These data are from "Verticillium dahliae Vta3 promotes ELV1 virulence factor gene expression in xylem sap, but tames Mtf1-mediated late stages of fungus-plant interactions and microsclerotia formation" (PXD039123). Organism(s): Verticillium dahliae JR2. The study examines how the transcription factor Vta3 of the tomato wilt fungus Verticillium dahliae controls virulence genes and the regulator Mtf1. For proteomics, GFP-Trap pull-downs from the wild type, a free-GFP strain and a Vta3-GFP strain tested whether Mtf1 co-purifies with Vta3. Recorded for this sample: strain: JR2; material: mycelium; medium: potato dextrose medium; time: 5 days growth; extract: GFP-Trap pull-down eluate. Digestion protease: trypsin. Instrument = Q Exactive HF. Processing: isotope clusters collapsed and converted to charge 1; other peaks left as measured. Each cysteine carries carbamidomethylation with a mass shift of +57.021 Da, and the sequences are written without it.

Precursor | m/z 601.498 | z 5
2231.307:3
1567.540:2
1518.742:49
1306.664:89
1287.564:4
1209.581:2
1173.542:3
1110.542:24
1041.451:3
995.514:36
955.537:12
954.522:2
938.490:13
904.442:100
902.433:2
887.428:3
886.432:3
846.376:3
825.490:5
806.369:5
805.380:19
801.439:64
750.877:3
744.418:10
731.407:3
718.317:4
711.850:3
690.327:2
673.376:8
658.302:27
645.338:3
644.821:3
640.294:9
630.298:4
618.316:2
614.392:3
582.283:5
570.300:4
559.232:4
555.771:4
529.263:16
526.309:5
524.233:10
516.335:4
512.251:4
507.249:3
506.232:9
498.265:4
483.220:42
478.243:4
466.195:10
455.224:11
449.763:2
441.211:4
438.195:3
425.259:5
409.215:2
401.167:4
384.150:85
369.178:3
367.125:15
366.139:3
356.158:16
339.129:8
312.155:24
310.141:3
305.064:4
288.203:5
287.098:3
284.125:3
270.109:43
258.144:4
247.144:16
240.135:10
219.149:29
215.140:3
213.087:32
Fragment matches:
ion	m/z
y2	288.203
y3	425.259
y4	526.309
y5	673.376
y6	744.418
y7	801.439
y8	938.490
y9	995.514
y9(2+)	498.265
y10	1110.542
y10(2+)	555.771
y12	1306.664
y14	1518.742
b2	247.144
b7	805.380
b8	904.442
b11	1173.542
y14-18(2+)	750.877
b8-18	886.432
a2	219.149
int(PD)	213.087
int(EK-18)	240.135
int(EK)	258.144
int(PGD)	270.109
int(GDN)	287.098
int(PDP)	310.141
int(DVP)	312.155
int(DVPG)	369.178
int(PGDN)	384.150
int(GEDV)	401.167
int(PGDNV)	483.220
int(PVDGH)	506.232
int(PDPVD)	524.233
b8-18 M+1	887.428
Putative IDs: {"FVEKGEDVPGDNVVPDPVDGHGAFTHLR": 0.99}
Molecular formula: C133H199N37O43
Explained intensity: 77%
Cleavages seen: 15 of 27
Protein's organism: Verticillium dahliae
Precursor neutral mass: 3002.454 Da
Order not shown by the fragments: F1-V2, E3-D7, P9-D11, N12-V14, P15-D16, P17-V18, L27-R28